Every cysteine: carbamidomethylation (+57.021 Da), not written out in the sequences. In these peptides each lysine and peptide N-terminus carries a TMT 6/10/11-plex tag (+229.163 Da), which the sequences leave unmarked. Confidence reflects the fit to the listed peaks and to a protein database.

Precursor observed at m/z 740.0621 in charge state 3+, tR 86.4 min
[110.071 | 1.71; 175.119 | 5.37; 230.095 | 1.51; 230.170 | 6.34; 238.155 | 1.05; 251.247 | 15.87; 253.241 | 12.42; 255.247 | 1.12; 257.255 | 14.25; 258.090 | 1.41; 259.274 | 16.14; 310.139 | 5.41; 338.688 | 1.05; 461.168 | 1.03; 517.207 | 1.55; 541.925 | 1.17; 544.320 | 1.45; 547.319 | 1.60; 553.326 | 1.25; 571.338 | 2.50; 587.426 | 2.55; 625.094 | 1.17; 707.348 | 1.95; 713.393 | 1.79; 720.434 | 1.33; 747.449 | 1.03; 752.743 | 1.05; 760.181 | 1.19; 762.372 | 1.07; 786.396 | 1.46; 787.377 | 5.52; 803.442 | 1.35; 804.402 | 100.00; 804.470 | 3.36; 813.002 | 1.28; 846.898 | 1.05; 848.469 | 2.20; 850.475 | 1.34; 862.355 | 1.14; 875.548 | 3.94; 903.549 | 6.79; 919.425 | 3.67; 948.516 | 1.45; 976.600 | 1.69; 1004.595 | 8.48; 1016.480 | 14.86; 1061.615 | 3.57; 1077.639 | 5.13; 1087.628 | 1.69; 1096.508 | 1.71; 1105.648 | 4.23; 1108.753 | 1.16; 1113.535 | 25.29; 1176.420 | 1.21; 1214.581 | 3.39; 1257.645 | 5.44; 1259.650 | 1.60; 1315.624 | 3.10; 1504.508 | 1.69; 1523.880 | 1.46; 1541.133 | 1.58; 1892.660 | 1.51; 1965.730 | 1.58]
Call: KCGVTTPPDPCTSALR
Confidence: 99%
Chemical formula: C88[13C]8H162N24[15N]2O29S2; Precursor error: -0.3 ppm; Intensity explained: 66%; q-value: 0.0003; Measured neutral mass: 2217.164 Da; Order not shown by the fragments: T12-L15
Fragment assignments:
| m/z | ion |
|---|---|
| 804.402 | y7 |
| 1113.535 | y10 |
| 1016.480 | y9 |
| 1004.595 | b5 |
| 903.549 | b4 |
| 230.170 | cleaved tag |
| 787.377 | y7-NH3 |
| 310.139 | int. PPD |
| 175.119 | y1 |
| 1105.648 | b6 |
| 875.548 | a4 |
| 919.425 | y8 |
| 1214.581 | y11 |
| 804.470 | b3 |
| 1315.624 | y12 |
| 587.426 | b1 |
| 707.348 | y6 |
| 1096.508 | y10-NH3 |
| 976.600 | a5 |
| 1087.628 | b6-H2O |
| 547.319 | y5 |
| 517.207 | int. PCTSA |
| 230.095 | int. PC-CO |
| 786.396 | y7-H2O |
| 544.320 | b6-H2O²⁺ |
| 258.090 | int. PC |
| 553.326 | b6²⁺ |
| 747.449 | b2 |

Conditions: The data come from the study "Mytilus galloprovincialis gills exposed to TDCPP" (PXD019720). The biological source of the sample is Mytilus galloprovincialis. Conditions of this sample: run type: fraction series; material: gills; mixed conditions: control, solvent control (acetone) and TDCPP 10 µg/L at 7 and 28 days; extract: high pH reversed-phase peptide fraction; fraction: fraction 6. Peptides were produced with trypsin as the protease. Spectra were acquired on LTQ Orbitrap Elite.